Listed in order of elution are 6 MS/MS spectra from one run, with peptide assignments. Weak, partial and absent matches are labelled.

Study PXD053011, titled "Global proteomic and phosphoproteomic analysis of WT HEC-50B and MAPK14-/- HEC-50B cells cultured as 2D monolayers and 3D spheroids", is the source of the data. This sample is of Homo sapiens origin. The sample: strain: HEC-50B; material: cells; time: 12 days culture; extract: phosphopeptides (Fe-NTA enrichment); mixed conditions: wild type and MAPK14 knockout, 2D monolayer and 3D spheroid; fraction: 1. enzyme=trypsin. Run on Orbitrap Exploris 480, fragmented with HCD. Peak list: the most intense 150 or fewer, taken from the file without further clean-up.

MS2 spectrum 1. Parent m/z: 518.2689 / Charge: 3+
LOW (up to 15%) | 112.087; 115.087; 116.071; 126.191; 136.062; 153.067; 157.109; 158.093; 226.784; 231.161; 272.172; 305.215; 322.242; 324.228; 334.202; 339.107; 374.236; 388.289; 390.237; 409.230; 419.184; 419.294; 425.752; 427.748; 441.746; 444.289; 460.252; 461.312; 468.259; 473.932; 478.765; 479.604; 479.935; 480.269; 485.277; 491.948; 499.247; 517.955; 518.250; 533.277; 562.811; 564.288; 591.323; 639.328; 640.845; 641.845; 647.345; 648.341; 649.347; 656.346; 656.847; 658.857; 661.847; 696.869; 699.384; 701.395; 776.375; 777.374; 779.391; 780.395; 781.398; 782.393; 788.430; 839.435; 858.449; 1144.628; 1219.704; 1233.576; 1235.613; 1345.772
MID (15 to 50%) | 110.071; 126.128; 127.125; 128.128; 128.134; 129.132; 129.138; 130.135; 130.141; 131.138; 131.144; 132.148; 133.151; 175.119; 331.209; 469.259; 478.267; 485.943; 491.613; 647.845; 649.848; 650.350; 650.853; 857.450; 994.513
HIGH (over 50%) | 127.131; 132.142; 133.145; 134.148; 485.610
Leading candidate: (tmtpro)-RHS(ph)SQIEGVR
Estimated probability: 98%
Labelled peaks: 175.119 = y1, 331.209 = y3, 460.252 = y4, 701.395 = y6, 788.430 = y7, 461.312 = b1, 231.161 = b1²⁺, 157.109 = y1-H2O, 158.093 = y1-NH3, 857.450 = y8-H3PO4, 994.513 = y9-H3PO4, 334.202 = b3-H3PO4²⁺, 441.746 = b5-H3PO4²⁺, 562.811 = b7-H3PO4²⁺, 591.323 = b8-H3PO4²⁺, 485.610 = prec-H3PO4³⁺, 110.071 = imm(H), 112.087 = imm(R-NH3), 305.215 = tag ion, 126.128 = tag reporter, 127.125 = tag reporter, 127.131 = tag reporter, 128.128 = tag reporter, 128.134 = tag reporter, 129.132 = tag reporter, 129.138 = tag reporter, 130.135 = tag reporter, 130.141 = tag reporter, 131.138 = tag reporter, 131.144 = tag reporter, 132.142 = tag reporter, 132.148 = tag reporter, 133.145 = tag reporter, 133.151 = tag reporter, 134.148 = tag reporter, 485.943 = prec-H3PO4³⁺+i, 858.449 = y8-H3PO4+i

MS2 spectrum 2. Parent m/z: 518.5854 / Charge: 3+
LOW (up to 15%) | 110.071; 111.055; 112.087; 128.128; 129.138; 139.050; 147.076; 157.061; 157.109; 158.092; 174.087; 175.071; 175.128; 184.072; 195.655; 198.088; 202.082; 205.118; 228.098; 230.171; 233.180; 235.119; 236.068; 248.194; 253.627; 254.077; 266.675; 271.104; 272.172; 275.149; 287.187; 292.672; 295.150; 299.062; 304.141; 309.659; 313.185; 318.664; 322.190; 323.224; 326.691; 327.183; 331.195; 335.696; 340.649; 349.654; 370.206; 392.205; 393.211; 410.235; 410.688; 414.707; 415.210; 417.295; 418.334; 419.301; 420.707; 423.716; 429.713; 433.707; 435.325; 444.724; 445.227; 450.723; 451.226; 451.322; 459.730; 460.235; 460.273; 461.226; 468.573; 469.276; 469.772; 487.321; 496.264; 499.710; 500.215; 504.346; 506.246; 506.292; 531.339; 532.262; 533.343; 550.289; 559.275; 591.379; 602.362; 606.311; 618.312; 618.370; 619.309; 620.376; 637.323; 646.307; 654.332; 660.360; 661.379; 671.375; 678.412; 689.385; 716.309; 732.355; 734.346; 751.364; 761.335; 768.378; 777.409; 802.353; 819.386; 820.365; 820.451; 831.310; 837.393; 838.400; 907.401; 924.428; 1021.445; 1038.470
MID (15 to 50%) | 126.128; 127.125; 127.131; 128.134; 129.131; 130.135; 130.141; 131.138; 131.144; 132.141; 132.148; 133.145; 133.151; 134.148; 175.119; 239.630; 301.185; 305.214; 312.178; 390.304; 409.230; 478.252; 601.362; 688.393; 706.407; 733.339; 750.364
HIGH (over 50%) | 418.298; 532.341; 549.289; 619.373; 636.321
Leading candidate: (tmtpro)-LNSSNSAS(ph)PHR
Estimated probability: 99%
Labelled peaks: 175.119 = y1, 312.178 = y2, 409.230 = y3, 205.118 = y3²⁺, 418.298 = b1, 532.341 = b2, 619.373 = b3, 706.407 = b4, 820.451 = b5, 157.109 = y1-H2O, 158.092 = y1-NH3, 295.150 = y2-NH3, 392.205 = y3-NH3, 478.252 = y4-H3PO4, 239.630 = y4-H3PO4²⁺, 549.289 = y5-H3PO4, 275.149 = y5-H3PO4²⁺, 636.321 = y6-H3PO4, 318.664 = y6-H3PO4²⁺, 750.364 = y7-H3PO4, 831.310 = y7-NH3, 837.393 = y8-H3PO4, 924.428 = y9-H3PO4, 1038.470 = y10-H3PO4, 601.362 = b3-H2O, 688.393 = b4-H2O, 689.385 = b4-NH3, 390.304 = a1, 504.346 = a2, 591.379 = a3, 678.412 = a4, 147.076 = int SS-CO, 157.061 = int SS-H2O, 174.087 = int NS-CO, 175.071 = int SS, 184.072 = int NS-H2O, 202.082 = int NS, 235.119 = int PH, 110.071 = imm(H), 112.087 = imm(R-NH3), 305.214 = tag ion, 126.128 = tag reporter, 127.125 = tag reporter, 127.131 = tag reporter, 128.128 = tag reporter, 128.134 = tag reporter, 129.131 = tag reporter, 129.138 = tag reporter, 130.135 = tag reporter, 130.141 = tag reporter, 131.138 = tag reporter, 131.144 = tag reporter, 132.141 = tag reporter, 132.148 = tag reporter, 133.145 = tag reporter, 133.151 = tag reporter, 134.148 = tag reporter, 410.235 = y3+i, 419.301 = b1+i, 533.343 = b2+i, 550.289 = y5-H3PO4+i, 602.362 = b3-H2O+i, 620.376 = b3+i, 637.323 = y6-H3PO4+i, 751.364 = y7-H3PO4+i, 838.400 = y8-H3PO4+i

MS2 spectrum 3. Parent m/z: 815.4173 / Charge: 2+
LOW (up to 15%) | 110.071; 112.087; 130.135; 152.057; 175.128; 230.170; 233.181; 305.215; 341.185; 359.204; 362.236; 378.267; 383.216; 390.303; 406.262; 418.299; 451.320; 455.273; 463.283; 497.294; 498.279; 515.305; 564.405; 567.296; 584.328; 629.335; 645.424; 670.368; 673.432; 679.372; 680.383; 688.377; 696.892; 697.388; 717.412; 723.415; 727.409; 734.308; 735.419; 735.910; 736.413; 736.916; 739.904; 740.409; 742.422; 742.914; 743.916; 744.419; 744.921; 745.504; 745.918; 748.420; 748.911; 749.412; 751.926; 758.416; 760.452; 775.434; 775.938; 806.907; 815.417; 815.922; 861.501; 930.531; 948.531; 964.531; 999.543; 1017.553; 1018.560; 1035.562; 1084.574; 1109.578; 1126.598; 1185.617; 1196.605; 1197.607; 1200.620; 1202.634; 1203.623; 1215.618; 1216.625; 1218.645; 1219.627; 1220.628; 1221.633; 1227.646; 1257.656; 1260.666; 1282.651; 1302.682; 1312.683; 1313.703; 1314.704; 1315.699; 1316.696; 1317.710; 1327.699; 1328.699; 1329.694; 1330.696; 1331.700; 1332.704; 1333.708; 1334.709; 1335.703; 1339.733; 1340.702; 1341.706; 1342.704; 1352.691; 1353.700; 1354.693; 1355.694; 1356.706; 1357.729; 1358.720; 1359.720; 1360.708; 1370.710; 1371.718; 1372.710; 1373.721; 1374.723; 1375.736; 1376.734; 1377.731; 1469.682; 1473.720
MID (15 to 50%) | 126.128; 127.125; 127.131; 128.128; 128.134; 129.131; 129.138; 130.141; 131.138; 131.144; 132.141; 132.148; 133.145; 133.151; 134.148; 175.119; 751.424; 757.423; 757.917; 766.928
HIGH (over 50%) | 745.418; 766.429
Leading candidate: (tmtpro)-TGPLSTSS(ph)PSRR
Estimated probability: 95%
Labelled peaks: 175.119 = y1, 515.305 = y4, 406.262 = b1, 463.283 = b2, 760.452 = b5, 861.501 = b6, 948.531 = b7, 497.294 = y4-H2O, 498.279 = y4-NH3, 584.328 = y5-H3PO4, 1126.598 = y11-H3PO4, 1017.553 = b8-H3PO4, 1357.729 = b11-H3PO4, 679.372 = b11-H3PO4²⁺, 378.267 = a1, 766.429 = prec-H3PO4²⁺, 806.907 = prec-NH3²⁺, 815.417 = prec²⁺, 112.087 = imm(R-NH3), 305.215 = tag ion, 126.128 = tag reporter, 127.125 = tag reporter, 127.131 = tag reporter, 128.128 = tag reporter, 128.134 = tag reporter, 129.131 = tag reporter, 129.138 = tag reporter, 130.135 = tag reporter, 130.141 = tag reporter, 131.138 = tag reporter, 131.144 = tag reporter, 132.141 = tag reporter, 132.148 = tag reporter, 133.145 = tag reporter, 133.151 = tag reporter, 134.148 = tag reporter, 766.928 = prec-H3PO4²⁺+i, 815.922 = prec²⁺+i, 1018.560 = b8-H3PO4+i

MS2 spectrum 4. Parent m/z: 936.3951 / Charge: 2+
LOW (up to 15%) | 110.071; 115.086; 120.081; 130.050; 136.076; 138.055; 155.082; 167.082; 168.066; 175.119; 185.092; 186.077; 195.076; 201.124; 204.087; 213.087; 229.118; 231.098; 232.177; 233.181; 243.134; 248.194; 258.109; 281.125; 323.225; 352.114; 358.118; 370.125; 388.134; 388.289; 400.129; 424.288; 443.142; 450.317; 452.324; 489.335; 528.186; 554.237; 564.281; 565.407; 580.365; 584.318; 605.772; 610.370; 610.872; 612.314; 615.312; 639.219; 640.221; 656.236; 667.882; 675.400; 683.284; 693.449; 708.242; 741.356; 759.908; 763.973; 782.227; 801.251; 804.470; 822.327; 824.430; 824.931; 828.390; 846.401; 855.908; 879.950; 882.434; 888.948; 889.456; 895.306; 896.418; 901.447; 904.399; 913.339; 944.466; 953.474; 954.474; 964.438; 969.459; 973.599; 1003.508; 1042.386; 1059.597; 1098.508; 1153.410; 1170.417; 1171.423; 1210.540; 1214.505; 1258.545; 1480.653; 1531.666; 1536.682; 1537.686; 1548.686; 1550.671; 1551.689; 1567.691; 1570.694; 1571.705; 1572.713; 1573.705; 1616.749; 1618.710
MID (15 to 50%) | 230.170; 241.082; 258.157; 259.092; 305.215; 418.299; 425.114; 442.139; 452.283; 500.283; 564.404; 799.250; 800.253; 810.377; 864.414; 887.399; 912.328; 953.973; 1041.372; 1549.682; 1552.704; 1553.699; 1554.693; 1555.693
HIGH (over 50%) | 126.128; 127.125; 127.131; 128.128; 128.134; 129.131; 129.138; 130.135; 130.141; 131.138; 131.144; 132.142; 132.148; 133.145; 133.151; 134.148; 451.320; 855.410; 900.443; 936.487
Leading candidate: (tmtpro)-FC(cam)ES(ph)PTSDLEM(ox)R
Estimated probability: 80%
Lower-ranked matches: (tmtpro)-FC(cam)ESPTS(ph)DLEM(ox)R (confidence 5%)
The fragments leave the site open.
Labelled peaks under the best match: 175.119 = y1, 564.281 = y4, 964.438 = y8, 452.283 = b1, 612.314 = b2, 741.356 = b3, 258.157 = y2-CH4SO, 500.283 = y4-CH4SO, 615.312 = y5-CH4SO, 900.443 = y8-CH4SO, 810.377 = b4-H3PO4, 1210.540 = b8-H3PO4, 424.288 = a1, 584.318 = a2, 904.399 = prec-CH4SO²⁺, 120.081 = imm(F), 305.215 = tag ion, 126.128 = tag reporter, 127.125 = tag reporter, 127.131 = tag reporter, 128.128 = tag reporter, 128.134 = tag reporter, 129.131 = tag reporter, 129.138 = tag reporter, 130.135 = tag reporter, 130.141 = tag reporter, 131.138 = tag reporter, 131.144 = tag reporter, 132.142 = tag reporter, 132.148 = tag reporter, 133.145 = tag reporter, 133.151 = tag reporter, 134.148 = tag reporter, 901.447 = y8-CH4SO+i

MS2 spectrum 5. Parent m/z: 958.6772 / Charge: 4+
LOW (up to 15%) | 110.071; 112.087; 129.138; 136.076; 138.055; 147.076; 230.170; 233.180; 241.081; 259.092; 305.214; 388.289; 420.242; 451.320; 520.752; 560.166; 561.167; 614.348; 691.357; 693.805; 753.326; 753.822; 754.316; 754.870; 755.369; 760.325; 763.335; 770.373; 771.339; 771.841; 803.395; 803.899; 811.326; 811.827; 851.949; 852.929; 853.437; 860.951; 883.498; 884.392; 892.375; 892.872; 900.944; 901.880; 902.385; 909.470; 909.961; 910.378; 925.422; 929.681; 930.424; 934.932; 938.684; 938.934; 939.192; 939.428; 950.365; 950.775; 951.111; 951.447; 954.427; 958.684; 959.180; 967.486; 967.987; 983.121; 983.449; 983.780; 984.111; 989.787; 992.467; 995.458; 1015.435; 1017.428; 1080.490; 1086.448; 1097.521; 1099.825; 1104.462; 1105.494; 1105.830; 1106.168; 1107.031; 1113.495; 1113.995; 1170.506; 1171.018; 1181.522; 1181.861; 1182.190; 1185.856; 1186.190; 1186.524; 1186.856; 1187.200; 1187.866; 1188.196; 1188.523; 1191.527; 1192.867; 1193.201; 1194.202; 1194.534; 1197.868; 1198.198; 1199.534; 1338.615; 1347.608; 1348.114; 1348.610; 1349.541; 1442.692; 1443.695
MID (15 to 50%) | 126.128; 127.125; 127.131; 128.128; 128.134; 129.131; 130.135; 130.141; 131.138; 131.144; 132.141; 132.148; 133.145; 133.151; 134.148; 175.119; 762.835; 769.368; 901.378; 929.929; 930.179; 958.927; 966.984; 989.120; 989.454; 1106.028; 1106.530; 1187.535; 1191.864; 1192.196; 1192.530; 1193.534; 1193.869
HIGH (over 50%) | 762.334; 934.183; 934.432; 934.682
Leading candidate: (tmtpro)-DSFDDRGPSLNPVLDYDHGS(ph)RSQESGYYDR
Estimated probability: 70%
Lower-ranked matches: (tmtpro)-DSFDDRGPSLNPVLDYDHGSRS(ph)QESGYYDR (confidence 30%)
The fragments leave the site open.
Labelled peaks under the best match: 175.119 = y1, 760.325 = y6, 1017.428 = y8, 1104.462 = y9, 811.326 = y13²⁺, 950.365 = y15²⁺, 420.242 = b1, 769.368 = b4, 884.392 = b5, 520.752 = b6²⁺, 1097.521 = b7, 754.870 = b11²⁺, 803.395 = b12²⁺, 852.929 = b13²⁺, 909.470 = b14²⁺, 966.984 = b15²⁺, 1106.028 = b17²⁺, 1181.522 = b28³⁺, 1086.448 = y9-H2O, 693.805 = y12-H3PO4²⁺, 762.334 = y13-H3PO4²⁺, 901.378 = y15-H3PO4²⁺, 1015.435 = y17-H3PO4²⁺, 1113.495 = y19-H3PO4²⁺, 1170.506 = y20-H3PO4²⁺, 1347.608 = y24-H3PO4²⁺, 1080.490 = b7-NH3, 934.183 = prec-H3PO4⁴⁺, 954.427 = prec-NH3⁴⁺, 110.071 = imm(H), 112.087 = imm(R-NH3), 136.076 = imm(Y), 305.214 = tag ion, 126.128 = tag reporter, 127.125 = tag reporter, 127.131 = tag reporter, 128.128 = tag reporter, 128.134 = tag reporter, 129.131 = tag reporter, 129.138 = tag reporter, 130.135 = tag reporter, 130.141 = tag reporter, 131.138 = tag reporter, 131.144 = tag reporter, 132.141 = tag reporter, 132.148 = tag reporter, 133.145 = tag reporter, 133.151 = tag reporter, 134.148 = tag reporter, 755.369 = b11²⁺+i, 762.835 = y13-H3PO4²⁺+i, 763.335 = y13-H3PO4²⁺+2i, 770.373 = b4+i, 803.899 = b12²⁺+i, 811.827 = y13²⁺+i, 853.437 = b13²⁺+i, 901.880 = y15-H3PO4²⁺+i, 902.385 = y15-H3PO4²⁺+2i, 934.432 = prec-H3PO4⁴⁺+i, 934.682 = prec-H3PO4⁴⁺+2i, 934.932 = prec-H3PO4⁴⁺+3i, 967.486 = b15²⁺+i, 967.987 = b15²⁺+2i, 1106.530 = b17²⁺+i, 1107.031 = b17²⁺+2i, 1113.995 = y19-H3PO4²⁺+i, 1171.018 = y20-H3PO4²⁺+i, 1181.861 = b28³⁺+i, 1182.190 = b28³⁺+2i, 1348.114 = y24-H3PO4²⁺+i, 1348.610 = y24-H3PO4²⁺+2i

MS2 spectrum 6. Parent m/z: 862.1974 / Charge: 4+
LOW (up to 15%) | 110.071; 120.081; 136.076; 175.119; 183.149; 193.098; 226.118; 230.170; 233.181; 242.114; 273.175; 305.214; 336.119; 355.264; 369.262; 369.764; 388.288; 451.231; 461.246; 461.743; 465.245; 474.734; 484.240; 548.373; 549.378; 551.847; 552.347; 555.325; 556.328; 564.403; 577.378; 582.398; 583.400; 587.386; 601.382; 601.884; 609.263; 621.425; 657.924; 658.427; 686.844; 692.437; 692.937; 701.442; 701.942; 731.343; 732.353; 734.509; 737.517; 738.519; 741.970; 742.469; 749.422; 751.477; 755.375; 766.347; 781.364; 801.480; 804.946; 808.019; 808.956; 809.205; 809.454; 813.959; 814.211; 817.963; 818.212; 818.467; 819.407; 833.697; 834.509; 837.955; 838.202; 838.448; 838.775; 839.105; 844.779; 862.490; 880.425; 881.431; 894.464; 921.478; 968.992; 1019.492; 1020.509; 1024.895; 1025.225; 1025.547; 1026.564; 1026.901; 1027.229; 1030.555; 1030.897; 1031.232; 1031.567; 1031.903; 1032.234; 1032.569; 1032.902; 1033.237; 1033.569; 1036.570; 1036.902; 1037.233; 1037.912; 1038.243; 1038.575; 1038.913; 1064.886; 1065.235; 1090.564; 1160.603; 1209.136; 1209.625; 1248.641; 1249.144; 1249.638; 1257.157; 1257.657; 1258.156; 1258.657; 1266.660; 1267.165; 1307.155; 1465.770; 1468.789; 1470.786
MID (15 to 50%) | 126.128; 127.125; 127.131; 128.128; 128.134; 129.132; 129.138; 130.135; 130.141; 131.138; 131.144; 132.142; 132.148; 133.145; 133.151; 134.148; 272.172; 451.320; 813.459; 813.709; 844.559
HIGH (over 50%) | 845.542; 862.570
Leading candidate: (tmtpro)-K(tmtpro)PPGNVISVIQHTNSLS(ph)RPNS(ph)FER
Estimated probability: 25%
Lower-ranked matches: (tmtpro)-K(tmtpro)PPGNVISVIQHTNS(ph)LSRPNS(ph)FER (confidence 15%); (tmtpro)-K(tmtpro)PPGNVIS(ph)VIQHTNSLSRPNS(ph)FER (confidence 15%); (tmtpro)-K(tmtpro)PPGNVISVIQHT(ph)NSLSRPNS(ph)FER (confidence 10%)
The fragments leave the site open.
Labelled peaks under the best match: 175.119 = y1, 451.231 = y3, 226.118 = y3²⁺, 737.517 = b1, 369.262 = b1²⁺, 551.847 = b5²⁺, 601.382 = b6²⁺, 657.924 = b7²⁺, 701.442 = b8²⁺, 731.343 = y6-H3PO4, 692.437 = b8-H2O²⁺, 741.970 = b9-H2O²⁺, 110.071 = imm(H), 120.081 = imm(F), 305.214 = tag ion, 126.128 = tag reporter, 127.125 = tag reporter, 127.131 = tag reporter, 128.128 = tag reporter, 128.134 = tag reporter, 129.132 = tag reporter, 129.138 = tag reporter, 130.135 = tag reporter, 130.141 = tag reporter, 131.138 = tag reporter, 131.144 = tag reporter, 132.142 = tag reporter, 132.148 = tag reporter, 133.145 = tag reporter, 133.151 = tag reporter, 134.148 = tag reporter, 369.764 = b1²⁺+i, 552.347 = b5²⁺+i, 601.884 = b6²⁺+i, 658.427 = b7²⁺+i, 692.937 = b8-H2O²⁺+i, 701.942 = b8²⁺+i, 732.353 = y6-H3PO4+i, 738.519 = b1+i, 742.469 = b9-H2O²⁺+i